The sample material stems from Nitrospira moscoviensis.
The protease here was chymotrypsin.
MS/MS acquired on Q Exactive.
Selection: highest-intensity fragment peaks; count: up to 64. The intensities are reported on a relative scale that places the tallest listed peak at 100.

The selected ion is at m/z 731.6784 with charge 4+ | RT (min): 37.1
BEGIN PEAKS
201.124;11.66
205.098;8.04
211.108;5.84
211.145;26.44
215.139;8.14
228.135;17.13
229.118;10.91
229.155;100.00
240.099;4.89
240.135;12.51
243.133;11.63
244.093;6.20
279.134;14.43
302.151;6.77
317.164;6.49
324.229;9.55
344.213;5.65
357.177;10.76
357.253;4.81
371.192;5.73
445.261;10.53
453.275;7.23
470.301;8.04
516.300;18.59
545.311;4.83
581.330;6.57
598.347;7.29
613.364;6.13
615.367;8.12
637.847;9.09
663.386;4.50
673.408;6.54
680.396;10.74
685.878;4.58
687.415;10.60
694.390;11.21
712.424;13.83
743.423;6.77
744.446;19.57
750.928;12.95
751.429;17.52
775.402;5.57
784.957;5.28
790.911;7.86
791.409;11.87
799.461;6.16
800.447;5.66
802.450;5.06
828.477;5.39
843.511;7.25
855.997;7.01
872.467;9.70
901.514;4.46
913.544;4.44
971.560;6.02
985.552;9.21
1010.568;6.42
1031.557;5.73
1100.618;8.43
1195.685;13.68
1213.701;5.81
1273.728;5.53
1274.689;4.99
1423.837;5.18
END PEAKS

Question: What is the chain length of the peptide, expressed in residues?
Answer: Length: 26 residues.

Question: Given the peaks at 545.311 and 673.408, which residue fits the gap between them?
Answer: Subtraction gives 128.097, which matches the residue mass of lysine (K) (128.095).

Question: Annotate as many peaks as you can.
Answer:
229.16	y2 +PL
357.25	y3 +K
545.31	y5 +MG
673.41	y6 +K
744.45	y7 +A
843.51	y8 +V
1100.62	y10 +EQ
1213.70	y11 +L
1423.84	y13 +PI
712.42	y13²⁺
228.14	b2 +IN
357.18	b3 +E
613.36	b5 +KK
1031.56	b9
1274.69	b11 +KD
637.85	b11²⁺
694.39	b12²⁺ +L
750.93	b13²⁺ +L
799.46	b14²⁺ +P
856.00	b15²⁺ +I
211.15	y2-H2O
1195.69	y11-H2O
598.35	y11-H2O²⁺
211.11	b2-NH3
685.88	b12-NH3²⁺
201.12	int IS
215.14	int LE-CO
229.12	int DL
243.13	int LE
244.09	int NE
317.16	int KMG
324.23	int LLP
371.19	int LEQ
445.26	int KMGK
453.28	int PILE
470.30	int KDLL
581.33	int PILEQ
680.40	int PILEQV
751.43	b13²⁺ M+1

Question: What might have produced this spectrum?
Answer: INEKKISSMKDLLPILEQVAKMGKPL, 0.99

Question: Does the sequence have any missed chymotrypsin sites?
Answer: 2 missed: after L12 and L16.

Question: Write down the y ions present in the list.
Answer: y2, y3, y5, y6, y7, y8, y10, y11 and y13.

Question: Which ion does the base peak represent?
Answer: The identity of the m/z 229.155 peak is y2: the last 2 residues (PL), charge 1+.